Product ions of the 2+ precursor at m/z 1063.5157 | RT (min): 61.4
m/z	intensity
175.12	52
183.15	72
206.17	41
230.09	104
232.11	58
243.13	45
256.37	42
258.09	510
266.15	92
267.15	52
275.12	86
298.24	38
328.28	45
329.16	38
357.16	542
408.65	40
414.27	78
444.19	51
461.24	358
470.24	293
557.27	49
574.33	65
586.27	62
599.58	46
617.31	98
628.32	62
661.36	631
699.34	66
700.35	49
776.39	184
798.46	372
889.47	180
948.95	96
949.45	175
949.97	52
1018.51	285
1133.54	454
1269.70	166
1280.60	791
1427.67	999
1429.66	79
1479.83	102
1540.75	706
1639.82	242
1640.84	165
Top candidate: AASPC(+57.02)VLFFDELDSIGTQR
Confidence in the match: confident, 99%
Modifications: carbamidomethylation on C5; Mass error: +0.9 ppm; Cleavages seen: 13 of 18; Organism: Toxoplasma gondii; Observed mass: 2125.017 Da; Order not fixed by the main ion series: A1-S3, P4-C5, G16-Q18
Ions assigned: 175.12 y_1, 230.09 internal PC(+57.02)-CO, 243.13 internal EL, 258.09 internal PC(+57.02), 357.16 internal PC(+57.02)V, 444.19 internal SPC(+57.02)V, 461.24 y_4, 470.24 internal PC(+57.02)VL, 574.33 y_5, 586.27 b_6, 617.31 internal PC(+57.02)VLF, 661.36 y_6, 699.34 b_7, 776.39 y_7, 889.47 y_8, 948.95 y_16(2+), 949.45 y_16(2+) M+1, 1018.51 y_9, 1133.54 y_10, 1280.60 y_11, 1427.67 y_12, 1540.75 y_13, 1639.82 y_14

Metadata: Sample from Toxoplasma gondii GT1. Digestion of the proteins employed trypsin. MS used: Q Exactive Plus.